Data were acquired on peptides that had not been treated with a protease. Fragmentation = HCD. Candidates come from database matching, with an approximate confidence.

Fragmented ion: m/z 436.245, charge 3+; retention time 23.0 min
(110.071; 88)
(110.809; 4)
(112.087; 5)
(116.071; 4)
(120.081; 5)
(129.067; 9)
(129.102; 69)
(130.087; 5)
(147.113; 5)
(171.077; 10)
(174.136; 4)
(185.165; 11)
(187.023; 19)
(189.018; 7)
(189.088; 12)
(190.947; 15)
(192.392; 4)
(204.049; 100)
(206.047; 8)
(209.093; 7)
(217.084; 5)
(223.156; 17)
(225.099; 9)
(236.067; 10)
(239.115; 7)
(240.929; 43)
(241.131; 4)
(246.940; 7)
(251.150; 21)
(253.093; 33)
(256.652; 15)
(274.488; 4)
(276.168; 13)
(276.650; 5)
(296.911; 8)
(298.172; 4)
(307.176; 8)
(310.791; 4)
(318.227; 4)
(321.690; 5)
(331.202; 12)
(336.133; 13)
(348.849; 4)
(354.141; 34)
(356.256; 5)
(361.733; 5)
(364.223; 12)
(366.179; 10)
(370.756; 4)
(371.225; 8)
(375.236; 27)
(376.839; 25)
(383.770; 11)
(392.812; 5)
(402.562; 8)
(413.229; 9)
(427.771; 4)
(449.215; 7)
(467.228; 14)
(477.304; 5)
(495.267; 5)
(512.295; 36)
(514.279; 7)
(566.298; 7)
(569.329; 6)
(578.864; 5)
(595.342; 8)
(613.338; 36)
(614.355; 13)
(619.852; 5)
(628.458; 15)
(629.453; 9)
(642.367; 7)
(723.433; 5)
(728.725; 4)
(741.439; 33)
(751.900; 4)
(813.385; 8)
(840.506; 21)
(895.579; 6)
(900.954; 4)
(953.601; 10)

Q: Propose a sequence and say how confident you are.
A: TDHLVKTHTRV, very high

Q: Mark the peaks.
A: 110.071 -> imm(H), 112.087 -> imm(R-NH3), 189.088 -> a2+, 217.084 -> b2+, 256.652 -> y4++, 298.172 -> y5-H2O++, 307.176 -> y5++, 336.133 -> b3-H2O+, 354.141 -> b3+, 364.223 -> y9+++, 366.179 -> internal DHL, 371.225 -> y6++, 375.236 -> y3+, 402.562 -> y10+++, 449.215 -> b4-H2O+, 467.228 -> b4+, 477.304 -> y8++, 495.267 -> y4-NH3+, 512.295 -> y4+, 566.298 -> b5+, 595.342 -> y5-H2O+, 613.338 -> y5+, 723.433 -> y6-H2O+, 741.439 -> y6+, 840.506 -> y7+, 953.601 -> y8+